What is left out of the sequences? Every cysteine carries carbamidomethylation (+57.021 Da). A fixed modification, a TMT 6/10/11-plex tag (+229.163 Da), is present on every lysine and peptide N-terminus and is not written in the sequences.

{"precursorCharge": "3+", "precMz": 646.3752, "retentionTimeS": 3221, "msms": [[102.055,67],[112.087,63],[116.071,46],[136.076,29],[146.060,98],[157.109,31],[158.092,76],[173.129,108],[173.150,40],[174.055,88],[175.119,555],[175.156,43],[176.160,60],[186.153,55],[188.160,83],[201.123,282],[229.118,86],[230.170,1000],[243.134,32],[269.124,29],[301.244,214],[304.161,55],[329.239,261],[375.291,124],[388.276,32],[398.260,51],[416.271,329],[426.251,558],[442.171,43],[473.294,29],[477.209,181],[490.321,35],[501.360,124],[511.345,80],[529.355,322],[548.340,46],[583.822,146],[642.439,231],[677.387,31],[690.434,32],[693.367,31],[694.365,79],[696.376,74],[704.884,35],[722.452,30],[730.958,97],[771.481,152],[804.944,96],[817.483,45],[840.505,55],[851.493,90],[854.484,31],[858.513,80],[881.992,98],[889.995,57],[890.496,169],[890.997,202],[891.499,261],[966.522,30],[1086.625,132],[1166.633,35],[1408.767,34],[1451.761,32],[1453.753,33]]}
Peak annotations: imm. E = 102.06; imm. R-NH3 = 112.09; y1-H2O = 157.11; y1-NH3 = 158.09; internal-SI-CO = 173.13; y1 = 175.12; internal-SI = 201.12; internal-LD = 229.12; whole tag = 230.17; internal-LE = 243.13; a1 = 301.24; y2 = 304.16; b1 = 329.24; a2 = 388.28; b2-H2O = 398.26; b2 = 416.27; y4(2+) = 426.25; internal-DK = 473.29; y3-NH3 = 477.21; a3 = 501.36; b3-H2O = 511.35; b3 = 529.36; internal-KW[+3.9949] = 548.34; y7(2+) = 583.82; b4 = 642.44; internal-KW[+3.9949]E = 677.39; y9-NH3(2+) = 696.38; y9(2+) = 704.88; b9(2+) = 722.45; b5 = 771.48; y11(2+) = 804.94; b10(2+) = 817.48; b6-H2O = 840.51; y4 = 851.49; b6 = 858.51; y5 = 966.52; b8 = 1086.63; y7 = 1166.63; y9 = 1408.77
Assignment: VSILESLDKW[+3.9949]ER 0.90
Modified residues: oxidation to kynurenine on W10 | Precursor error: +0.1 ppm | Matched intensity: 76% | Bond coverage: 11 of 11 | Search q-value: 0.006 | From protein: cAMP-dependent protein kinase type I-alpha regulatory subunit (Prkar1a, Q9DBC7) | Residues: 253-264 | Species: Mus musculus

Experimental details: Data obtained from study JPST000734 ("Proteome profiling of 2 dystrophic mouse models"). Sample species: Mus musculus. Experimental condition: strain: C57BL/6 background; material: tibialis anterior muscle; health: mixed: healthy and Duchenne muscular dystrophy models; multiplexed genotypes: wild type, mdx, mdx52 (3 mice each); fraction: IEF fraction 68. Digestion of the proteins employed trypsin. Acquisition: HCD on Q Exactive.